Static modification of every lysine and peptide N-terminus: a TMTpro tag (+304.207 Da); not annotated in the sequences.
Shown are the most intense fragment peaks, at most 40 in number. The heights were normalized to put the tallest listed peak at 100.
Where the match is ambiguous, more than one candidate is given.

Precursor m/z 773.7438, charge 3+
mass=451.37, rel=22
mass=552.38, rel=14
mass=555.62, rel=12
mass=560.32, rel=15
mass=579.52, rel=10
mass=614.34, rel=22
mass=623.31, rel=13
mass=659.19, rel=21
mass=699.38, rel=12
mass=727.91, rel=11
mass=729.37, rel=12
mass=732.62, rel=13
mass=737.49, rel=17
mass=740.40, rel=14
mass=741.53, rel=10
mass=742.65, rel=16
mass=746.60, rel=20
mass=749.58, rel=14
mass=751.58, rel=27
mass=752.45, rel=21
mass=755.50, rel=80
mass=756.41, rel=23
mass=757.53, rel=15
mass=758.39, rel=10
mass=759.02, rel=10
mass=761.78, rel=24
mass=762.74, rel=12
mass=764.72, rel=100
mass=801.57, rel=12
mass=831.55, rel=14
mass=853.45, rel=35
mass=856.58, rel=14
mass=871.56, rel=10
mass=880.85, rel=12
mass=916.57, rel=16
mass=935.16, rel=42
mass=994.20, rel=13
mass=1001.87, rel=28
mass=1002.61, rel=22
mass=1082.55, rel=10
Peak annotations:
y1	451.37
y2	614.34
b9++	623.31
b10++	659.19
b4-NH3	699.38
b11++	732.62
y3	742.65
b13++	853.45
y4	856.58
b6	916.57
b14++	935.16
Peptide call: AQVLAEEEAAM[Oxidation]NQYK [highly likely]
PTMs: oxidation on M11 | Matched intensity: 28% | Bonds covered: 7 of 14 | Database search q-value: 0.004 | Precursor neutral mass: 2318.210 Da

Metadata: The sample derives from Drosophila melanogaster. Experimental condition: material: larval brain; extract: streptavidin pull-down of biotinylated proteins. The digesting enzyme was trypsin. Fragmentation: CID; instrument: Orbitrap Fusion Lumos. Fragment tolerance: 0.5 m/z.